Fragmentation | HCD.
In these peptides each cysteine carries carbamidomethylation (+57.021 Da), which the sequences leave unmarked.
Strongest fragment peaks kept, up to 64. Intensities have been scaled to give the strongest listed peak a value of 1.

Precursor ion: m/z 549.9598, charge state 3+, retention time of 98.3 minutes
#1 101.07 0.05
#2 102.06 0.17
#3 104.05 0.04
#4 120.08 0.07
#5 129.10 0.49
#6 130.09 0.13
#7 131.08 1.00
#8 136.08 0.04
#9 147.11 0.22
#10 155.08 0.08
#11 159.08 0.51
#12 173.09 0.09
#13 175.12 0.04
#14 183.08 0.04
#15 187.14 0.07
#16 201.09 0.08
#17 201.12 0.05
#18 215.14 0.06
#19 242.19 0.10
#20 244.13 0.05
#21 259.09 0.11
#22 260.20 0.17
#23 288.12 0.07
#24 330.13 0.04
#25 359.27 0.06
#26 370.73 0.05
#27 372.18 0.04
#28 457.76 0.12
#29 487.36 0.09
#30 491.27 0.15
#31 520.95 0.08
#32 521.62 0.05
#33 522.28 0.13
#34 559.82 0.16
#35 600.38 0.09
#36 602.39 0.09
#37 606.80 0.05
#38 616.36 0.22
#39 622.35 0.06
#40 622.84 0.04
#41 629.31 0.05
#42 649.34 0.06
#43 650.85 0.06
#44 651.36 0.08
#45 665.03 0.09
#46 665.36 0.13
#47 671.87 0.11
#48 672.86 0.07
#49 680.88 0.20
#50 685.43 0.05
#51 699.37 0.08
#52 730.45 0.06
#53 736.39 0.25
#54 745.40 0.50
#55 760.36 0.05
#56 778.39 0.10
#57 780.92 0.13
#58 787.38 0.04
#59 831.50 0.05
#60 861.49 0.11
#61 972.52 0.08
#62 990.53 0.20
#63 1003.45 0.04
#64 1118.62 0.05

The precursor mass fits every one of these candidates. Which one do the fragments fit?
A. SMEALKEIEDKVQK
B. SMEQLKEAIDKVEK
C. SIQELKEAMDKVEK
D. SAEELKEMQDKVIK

SAEELKEMQDKVIK, option D.

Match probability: 99%
Fragment annotation:
| m/z | ion |
|---|---|
| 101.07 | Q immonium |
| 102.06 | E immonium |
| 104.05 | M immonium |
| 129.10 | y1-H2O |
| 130.09 | y1-NH3 |
| 131.08 | a2 |
| 147.11 | y1 |
| 159.08 | b2 |
| 173.09 | internal AE-CO |
| 183.08 | internal AE-H2O |
| 201.09 | internal AE |
| 242.19 | y2-H2O |
| 244.13 | internal DK |
| 259.09 | internal EE |
| 260.20 | y2 |
| 288.12 | b3 |
| 330.13 | internal AEE |
| 359.27 | y3 |
| 487.36 | y4 |
| 520.95 | y13+++ |
| 559.82 | y9++ |
| 602.39 | y5 |
| 616.36 | y10++ |
| 671.87 | y11-H2O++ |
| 680.88 | y11++ |
| 730.45 | y6 |
| 736.39 | y12-H2O++ |
| 745.40 | y12++ |
| 780.92 | y13++ |
| 787.38 | b7 |
| 861.49 | y7 |
| 972.52 | y8-H2O |
| 990.53 | y8 |
| 1118.62 | y9 |